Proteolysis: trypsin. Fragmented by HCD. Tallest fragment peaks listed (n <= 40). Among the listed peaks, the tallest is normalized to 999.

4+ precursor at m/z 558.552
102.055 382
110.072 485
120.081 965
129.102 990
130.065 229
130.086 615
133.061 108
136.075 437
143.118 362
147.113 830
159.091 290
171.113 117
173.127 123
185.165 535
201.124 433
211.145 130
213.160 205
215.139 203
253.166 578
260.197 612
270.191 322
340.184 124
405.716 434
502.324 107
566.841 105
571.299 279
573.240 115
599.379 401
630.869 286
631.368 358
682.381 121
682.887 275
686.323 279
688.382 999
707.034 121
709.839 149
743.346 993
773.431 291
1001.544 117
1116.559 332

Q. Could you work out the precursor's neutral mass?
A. Evaluating 4 × (m/z − 1.00728) gives 2230.179 Da.

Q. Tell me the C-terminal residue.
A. The residue is lysine (K).

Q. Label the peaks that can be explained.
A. 147.113 y1+, 260.197 y2+, 502.324 y4+, 599.379 y5+, 566.841 y9++, 630.869 y10++, 688.382 y11++, 773.431 y13++, 270.191 b2+, 571.299 b4+, 686.323 b5+, 743.346 b6+, 709.839 b11++, 129.102 y1-H2O+, 130.086 y1-NH3+, 253.166 b2-NH3+, 143.118 int(GL-CO), 171.113 int(GL), 211.145 int(PL), 215.139 int(LT), 340.184 int(PLE), 573.240 int(RWN[+0.9840]D), 102.055 imm E, 136.075 imm Y, 159.091 imm W, 631.368 y10++ isotope

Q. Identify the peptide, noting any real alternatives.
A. IRWN[+0.9840]DGLDQYRLTPLELK
Chance of being right: 99%